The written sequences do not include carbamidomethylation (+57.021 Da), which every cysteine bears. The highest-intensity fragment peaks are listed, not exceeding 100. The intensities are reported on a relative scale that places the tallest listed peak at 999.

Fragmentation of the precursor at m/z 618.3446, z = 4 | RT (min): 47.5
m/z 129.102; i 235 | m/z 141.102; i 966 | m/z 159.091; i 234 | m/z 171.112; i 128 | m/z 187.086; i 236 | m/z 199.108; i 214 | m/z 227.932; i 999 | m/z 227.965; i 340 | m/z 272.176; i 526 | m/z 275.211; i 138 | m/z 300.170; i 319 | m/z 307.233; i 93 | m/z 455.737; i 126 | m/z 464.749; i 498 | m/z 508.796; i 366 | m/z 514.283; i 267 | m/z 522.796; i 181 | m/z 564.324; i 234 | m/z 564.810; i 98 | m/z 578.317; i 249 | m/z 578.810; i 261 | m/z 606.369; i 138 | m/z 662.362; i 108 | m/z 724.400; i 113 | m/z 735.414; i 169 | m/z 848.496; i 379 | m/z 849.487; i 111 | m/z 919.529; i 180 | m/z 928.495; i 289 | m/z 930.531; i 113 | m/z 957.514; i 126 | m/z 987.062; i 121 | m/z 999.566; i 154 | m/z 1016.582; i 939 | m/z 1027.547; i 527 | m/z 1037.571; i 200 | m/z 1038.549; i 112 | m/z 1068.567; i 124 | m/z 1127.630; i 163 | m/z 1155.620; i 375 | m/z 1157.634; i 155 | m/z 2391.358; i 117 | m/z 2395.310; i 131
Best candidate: LWPTFSRPELVQPALEMSLKK (fairly high, 90%)
Modifications: none | Monoisotopic mass: 2469.3454 Da | Error: +1.6 ppm | Bonds covered: 9 of 20 | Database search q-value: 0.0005 | Protein: Aldo-keto reductase family 1 member C1 homolog isoform X1 (LOC101719086, A0AAX6PTS7) | Residues: 92-112 | Organism: Heterocephalus glaber | Measured neutral mass: 2469.349 Da | Residues the ladder does not order: L1-W2, F5-Q12, M17-L19
Marked peaks: y(1)-H2O at 129.102, W immonium at 159.091, a(2) at 272.176, y(2) at 275.211, b(2) at 300.170, y(9)^2 at 508.796, y(5) at 606.369, y(19)^3 at 724.400, y(6) at 735.414, y(7) at 848.496, y(8) at 919.529, y(17)^2 at 987.062, y(9)-NH3 at 999.566, y(9) at 1016.582, y(18)^2 at 1037.571, y(10)-NH3 at 1127.630

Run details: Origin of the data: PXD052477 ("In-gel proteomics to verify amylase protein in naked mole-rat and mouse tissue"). The study's record names Mus musculus and Heterocephalus glaber. Cleavage enzyme: trypsin. MS instrument: Orbitrap Exploris 480 | fragmentation: HCD.